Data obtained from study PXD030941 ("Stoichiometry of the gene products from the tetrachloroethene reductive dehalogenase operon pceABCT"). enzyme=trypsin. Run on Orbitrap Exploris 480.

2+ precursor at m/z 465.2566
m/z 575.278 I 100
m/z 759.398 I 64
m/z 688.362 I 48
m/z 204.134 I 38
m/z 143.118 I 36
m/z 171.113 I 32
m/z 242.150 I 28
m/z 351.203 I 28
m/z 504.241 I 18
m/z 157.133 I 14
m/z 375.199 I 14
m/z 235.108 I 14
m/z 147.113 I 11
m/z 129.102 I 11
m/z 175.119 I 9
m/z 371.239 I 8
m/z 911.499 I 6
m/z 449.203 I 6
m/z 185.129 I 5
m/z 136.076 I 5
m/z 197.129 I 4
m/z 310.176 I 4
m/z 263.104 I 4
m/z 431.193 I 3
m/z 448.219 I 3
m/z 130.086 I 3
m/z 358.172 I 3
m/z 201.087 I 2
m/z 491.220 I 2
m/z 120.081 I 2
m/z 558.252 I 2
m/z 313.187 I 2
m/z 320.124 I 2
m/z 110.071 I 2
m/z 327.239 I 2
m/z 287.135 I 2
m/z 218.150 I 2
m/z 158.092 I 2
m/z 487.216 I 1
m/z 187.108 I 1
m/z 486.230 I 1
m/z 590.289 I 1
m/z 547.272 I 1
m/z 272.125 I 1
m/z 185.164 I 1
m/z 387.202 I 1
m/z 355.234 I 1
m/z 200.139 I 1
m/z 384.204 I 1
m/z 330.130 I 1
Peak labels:
143.12 a2
157.13 LA-28 internal
158.09 y1-17
171.11 b2
175.12 y1
185.13 LA internal
201.09 AE internal
242.15 b3
272.13 AEA internal
287.14 y2-17
327.24 a4
330.13 EAE internal
355.23 b4
358.17 y3-17
375.20 y3
486.23 y4-18
487.22 y4-17
504.24 y4
558.25 y5-17
575.28 y5
688.36 y6
759.40 y7
Ranking:
- GLAIAEAER 0.99
Monoisotopic mass: 928.4978 Da
Error: +0.9 ppm
Share of listed intensity explained: 70%
Cleavages seen: 6 of 8
Precursor neutral mass: 928.499 Da
Peptide ends: one end was not made by the enzyme